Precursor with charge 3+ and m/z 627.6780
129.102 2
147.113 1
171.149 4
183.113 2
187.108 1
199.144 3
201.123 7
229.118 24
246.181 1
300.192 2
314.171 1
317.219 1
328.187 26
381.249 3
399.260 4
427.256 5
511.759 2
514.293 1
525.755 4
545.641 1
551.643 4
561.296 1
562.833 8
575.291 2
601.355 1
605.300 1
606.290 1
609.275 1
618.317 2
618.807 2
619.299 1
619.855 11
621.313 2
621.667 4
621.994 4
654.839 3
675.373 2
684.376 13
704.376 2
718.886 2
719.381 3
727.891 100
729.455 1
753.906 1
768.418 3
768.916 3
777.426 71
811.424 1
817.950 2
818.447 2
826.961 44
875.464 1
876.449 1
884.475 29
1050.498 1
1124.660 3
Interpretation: IDVVSENPGQIKFHAVK [confident, 99%]
Modifications: none
Chemical formula: C85H137N23O25
Mass error: -1.8 ppm
Annotated peaks:
147.11,y1 +K
246.18,y2 +V
317.22,y3 +A
1124.66,y10
562.83,y10²⁺
619.86,y11²⁺ +N
684.38,y12²⁺ +E
727.89,y13²⁺ +S
777.43,y14²⁺ +V
826.96,y15²⁺ +V
551.64,y15³⁺
884.48,y16²⁺ +D
229.12,b2 +ID
328.19,b3 +V
427.26,b4 +V
514.29,b5 +S
129.10,y1-H2O
675.37,y12-H2O²⁺
718.89,y13-H2O²⁺
719.38,y13-NH3²⁺
768.42,y14-H2O²⁺
768.92,y14-NH3²⁺
817.95,y15-H2O²⁺
818.45,y15-NH3²⁺
875.46,y16-H2O²⁺
201.12,a2
300.19,a3
399.26,a4
171.15,internal VV-CO
187.11,internal VS
199.14,internal VV
314.17,internal DVV

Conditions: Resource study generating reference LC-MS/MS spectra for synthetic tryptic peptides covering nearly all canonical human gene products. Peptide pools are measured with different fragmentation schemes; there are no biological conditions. Recorded for this sample: run type: standard. Fragmentation: HCD. Origin: chemical peptide synthesis.